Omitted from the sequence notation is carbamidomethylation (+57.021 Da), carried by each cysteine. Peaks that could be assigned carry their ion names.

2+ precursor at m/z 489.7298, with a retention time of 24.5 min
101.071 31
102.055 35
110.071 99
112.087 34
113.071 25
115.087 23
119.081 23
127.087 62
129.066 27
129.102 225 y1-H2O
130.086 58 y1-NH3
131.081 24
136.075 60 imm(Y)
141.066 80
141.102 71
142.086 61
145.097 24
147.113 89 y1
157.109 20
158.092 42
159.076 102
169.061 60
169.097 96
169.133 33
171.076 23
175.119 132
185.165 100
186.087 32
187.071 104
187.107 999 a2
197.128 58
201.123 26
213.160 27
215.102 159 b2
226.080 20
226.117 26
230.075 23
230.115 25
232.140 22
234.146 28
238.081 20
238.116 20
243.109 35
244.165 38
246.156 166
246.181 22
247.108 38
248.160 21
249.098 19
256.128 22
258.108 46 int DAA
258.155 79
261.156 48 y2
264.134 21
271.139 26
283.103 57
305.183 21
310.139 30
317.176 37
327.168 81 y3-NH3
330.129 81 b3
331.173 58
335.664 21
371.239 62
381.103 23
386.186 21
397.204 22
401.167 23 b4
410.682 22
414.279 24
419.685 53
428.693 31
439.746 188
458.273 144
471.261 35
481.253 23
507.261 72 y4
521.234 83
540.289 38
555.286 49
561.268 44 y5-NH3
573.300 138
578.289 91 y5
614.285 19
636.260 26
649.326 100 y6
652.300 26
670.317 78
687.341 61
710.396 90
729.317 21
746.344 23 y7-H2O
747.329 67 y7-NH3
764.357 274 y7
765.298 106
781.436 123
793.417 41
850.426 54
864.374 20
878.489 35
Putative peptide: DVDAAYT[-18.0106]NK [90%]
Mods: dehydration on T7; Molecular formula: C42H63N11O16; Theoretical neutral mass: 977.4454 Da; Mass error: -0.4 ppm; Explained intensity: 39%; Cleavages seen: 6 of 8; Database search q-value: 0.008; Residues the ladder does not order: D1-V2, Y6-T7

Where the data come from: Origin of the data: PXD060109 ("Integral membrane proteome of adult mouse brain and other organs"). The sample derives from Mus musculus. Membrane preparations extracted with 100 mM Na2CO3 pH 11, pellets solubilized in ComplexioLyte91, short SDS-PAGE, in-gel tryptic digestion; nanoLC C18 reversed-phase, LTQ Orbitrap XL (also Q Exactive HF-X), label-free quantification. Sample conditions: genotype: wild type; material: bladder; extract: integral membrane fraction (carbonate-extracted); time: adult. Protease used: trypsin.